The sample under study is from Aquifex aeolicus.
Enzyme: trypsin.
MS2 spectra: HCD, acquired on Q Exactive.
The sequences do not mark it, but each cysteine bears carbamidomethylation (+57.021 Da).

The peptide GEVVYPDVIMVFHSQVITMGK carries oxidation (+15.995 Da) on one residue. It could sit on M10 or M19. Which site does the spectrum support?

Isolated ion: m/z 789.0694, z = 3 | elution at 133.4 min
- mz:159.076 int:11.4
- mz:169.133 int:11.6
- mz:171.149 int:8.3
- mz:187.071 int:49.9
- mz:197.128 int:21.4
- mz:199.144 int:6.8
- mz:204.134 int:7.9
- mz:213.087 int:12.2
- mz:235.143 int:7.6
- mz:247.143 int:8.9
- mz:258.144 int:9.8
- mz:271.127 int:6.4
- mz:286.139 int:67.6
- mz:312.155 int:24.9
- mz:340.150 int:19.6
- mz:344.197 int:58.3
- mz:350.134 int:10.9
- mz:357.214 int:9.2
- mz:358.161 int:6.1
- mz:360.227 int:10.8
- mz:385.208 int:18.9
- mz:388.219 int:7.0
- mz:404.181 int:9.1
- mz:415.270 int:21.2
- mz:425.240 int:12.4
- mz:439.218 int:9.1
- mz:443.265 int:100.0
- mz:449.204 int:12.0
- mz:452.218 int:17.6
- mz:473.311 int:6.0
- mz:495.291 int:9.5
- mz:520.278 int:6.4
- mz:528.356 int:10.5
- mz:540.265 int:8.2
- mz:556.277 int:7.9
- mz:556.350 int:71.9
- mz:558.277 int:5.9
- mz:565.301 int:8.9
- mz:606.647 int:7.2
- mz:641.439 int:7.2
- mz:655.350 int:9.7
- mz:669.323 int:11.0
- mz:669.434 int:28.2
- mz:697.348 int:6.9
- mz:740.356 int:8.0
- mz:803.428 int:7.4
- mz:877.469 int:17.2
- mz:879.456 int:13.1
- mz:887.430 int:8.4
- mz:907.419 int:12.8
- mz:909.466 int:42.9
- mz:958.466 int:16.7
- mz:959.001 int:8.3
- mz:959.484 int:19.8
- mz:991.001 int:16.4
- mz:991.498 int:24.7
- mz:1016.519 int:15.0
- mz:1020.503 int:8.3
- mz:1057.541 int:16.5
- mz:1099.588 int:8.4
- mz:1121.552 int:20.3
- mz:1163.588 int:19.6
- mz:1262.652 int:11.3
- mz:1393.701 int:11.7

Ion(s) y4+ at 452.218, y9+ at 1016.519 and y10+ at 1163.588: match for M19, no match for M10. Modification site M19, peptide GEVVYPDVIMVFHSQVITM(+15.99)GK.

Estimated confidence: 0.99
Fragment matches:
mz,ion
204.134,y2+
452.218,y4+
565.301,y5+
879.456,y8+
1016.519,y9+
1163.588,y10+
1262.652,y11+
1393.701,y12+
697.348,y12++
803.428,y14++
909.466,y16++
991.001,y17++
187.071,b2+
286.139,b3+
385.208,b4+
388.219,y4-CH4SO+
1099.588,y10-CH4SO+
877.469,y16-CH4SO++
959.001,y17-CH4SO++
159.076,a2+
258.144,a3+
357.214,a4+
312.155,PDV internal
425.240,PDVI internal
443.265,VIMV internal
556.277,PDVIM internal
655.350,PDVIMV internal
991.498,y17++ M+1